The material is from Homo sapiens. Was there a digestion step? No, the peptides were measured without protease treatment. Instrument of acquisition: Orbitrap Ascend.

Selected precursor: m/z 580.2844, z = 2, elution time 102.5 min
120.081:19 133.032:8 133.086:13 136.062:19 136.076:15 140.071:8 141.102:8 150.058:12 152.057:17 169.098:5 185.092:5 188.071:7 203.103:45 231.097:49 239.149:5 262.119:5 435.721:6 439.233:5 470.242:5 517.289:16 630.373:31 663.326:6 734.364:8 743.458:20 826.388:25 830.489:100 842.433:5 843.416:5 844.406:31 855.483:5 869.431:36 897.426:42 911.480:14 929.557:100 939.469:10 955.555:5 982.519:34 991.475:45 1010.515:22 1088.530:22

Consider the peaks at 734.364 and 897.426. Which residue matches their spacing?
The gap is 163.062, which matches tyrosine (Y), residue mass 163.063.

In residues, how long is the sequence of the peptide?
9 amino acid residues.

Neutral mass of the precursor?
It is 1158.554 Da, since (m/z − 1.00728) × 2 gives that value.

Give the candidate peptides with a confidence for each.
APFFRDYIM - firm

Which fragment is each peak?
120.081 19 imm. F
133.032 8 n/a
133.086 13 n/a
136.062 19 n/a
136.076 15 imm. Y
140.071 8 n/a
141.102 8 a2+
150.058 12 y1+
152.057 17 n/a
169.098 5 b2+
185.092 5 n/a
188.071 7 n/a
203.103 45 n/a
231.097 49 n/a
239.149 5 n/a
262.119 5 n/a
435.721 6 n/a
439.233 5 n/a
470.242 5 n/a
517.289 16 n/a
630.373 31 n/a
663.326 6 int PFFRD
734.364 8 b6+
743.458 20 n/a
826.388 25 y6-H2O+
830.489 100 n/a
842.433 5 n/a
843.416 5 n/a
844.406 31 y6+
855.483 5 n/a
869.431 36 a7+
897.426 42 b7+
911.480 14 n/a
929.557 100 n/a
939.469 10 n/a
955.555 5 n/a
982.519 34 a8+
991.475 45 y7+
1010.515 22 b8+
1088.530 22 y8+
Probably co-isolated: TEVSLLRVGW (2+, m/z 580.33): b2+ (231.097) | y2+ (262.119) | y4+ (517.289) | y5+ (630.373) | y6+ (743.458) | y7+ (830.489) | y8+ (929.557) | b9+ (955.555)